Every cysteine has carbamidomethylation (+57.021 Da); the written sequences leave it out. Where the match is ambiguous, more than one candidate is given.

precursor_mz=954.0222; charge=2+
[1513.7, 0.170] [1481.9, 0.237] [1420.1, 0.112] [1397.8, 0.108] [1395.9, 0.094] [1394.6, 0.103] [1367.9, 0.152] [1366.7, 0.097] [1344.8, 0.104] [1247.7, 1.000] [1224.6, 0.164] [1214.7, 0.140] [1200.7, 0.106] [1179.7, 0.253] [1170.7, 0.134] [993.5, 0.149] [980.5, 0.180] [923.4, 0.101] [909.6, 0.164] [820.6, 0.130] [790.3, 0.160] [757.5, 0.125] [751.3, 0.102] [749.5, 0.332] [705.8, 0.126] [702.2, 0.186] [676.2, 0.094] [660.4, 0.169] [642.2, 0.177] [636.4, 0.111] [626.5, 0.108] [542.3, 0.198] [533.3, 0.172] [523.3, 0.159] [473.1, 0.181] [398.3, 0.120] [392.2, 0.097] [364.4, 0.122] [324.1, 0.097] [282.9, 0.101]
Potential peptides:
1. VVNLSFPAVCALLYNAR (99%)
Formula: C87H139N23O23S; Matched intensity: 43%; Backbone bonds with an ion: 8 of 16; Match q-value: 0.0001; Protein: Hypothetical_protein_conserved (CGC20_1130, A0A3S7WPX1); Location: 40-56; Species: Leishmania donovani; Order taken from the database: V1-L4, S5-F6, A8-V9, Y14-R17
What each peak is:
mz,ion
523.3,y4
636.4,y5
749.5,y6
820.6,y7
980.5,y8
1247.7,y11
1481.9,y13
660.4,b6
757.5,b7
909.6,b9-H2O
1366.7,b13-H2O
398.3,a4

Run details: Sample from Leishmania donovani. Recorded for this sample: strain: HU3; material: promastigote cells; time: mid-logarithmic growth phase; medium: RPMI with 10% fetal bovine serum and hemin. Digestion of the proteins employed trypsin. Mass spectrometer used: LTQ Orbitrap Velos. The fragment scans are low resolution (about ±0.5 m/z).